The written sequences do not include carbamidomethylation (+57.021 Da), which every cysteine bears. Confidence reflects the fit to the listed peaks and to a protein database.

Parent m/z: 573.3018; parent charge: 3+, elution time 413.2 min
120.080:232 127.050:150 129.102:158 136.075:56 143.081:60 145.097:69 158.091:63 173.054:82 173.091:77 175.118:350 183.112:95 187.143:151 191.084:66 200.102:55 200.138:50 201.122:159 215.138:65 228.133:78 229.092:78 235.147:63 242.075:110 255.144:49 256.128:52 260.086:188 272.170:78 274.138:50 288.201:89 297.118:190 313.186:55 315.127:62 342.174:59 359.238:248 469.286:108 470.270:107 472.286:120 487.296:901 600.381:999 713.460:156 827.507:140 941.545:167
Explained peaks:
y1 175.118
y2 288.201
y3 359.238
y4 487.296
y5 600.381
y6 713.460
y7 827.507
y8 941.545
b2 173.054
b3 260.086
y1-NH3 158.091
y4-H2O 469.286
y4-NH3 470.270
b3-H2O 242.075
int. TA-CO 145.097
int. TA 173.091
int. TL-CO 187.143
int. QA 200.102
int. LN-CO 200.138
int. TL 215.138
int. LN 228.133
int. NN 229.092
int. TAT-H2O 256.128
int. TAT 274.138
int. IQA 313.186
int. LNN 342.174
Interpretation: GDSMTATLNNLIQALR
Match confidence: high
Other contenders: none in contention
Modifications: none; Calculated monoisotopic mass: 1716.8829 Da; Error: +0.4 ppm; Intensity explained: 75%; Backbone bonds with an ion: 10 of 15; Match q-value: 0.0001

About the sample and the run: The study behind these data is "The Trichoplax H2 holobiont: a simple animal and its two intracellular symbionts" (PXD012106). organism=Trichoplax sp. H2. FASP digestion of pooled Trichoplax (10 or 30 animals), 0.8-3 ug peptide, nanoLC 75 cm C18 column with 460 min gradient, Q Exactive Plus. The sample: material: whole animals. Proteins were proteolysed with trypsin. Fragmentation: HCD.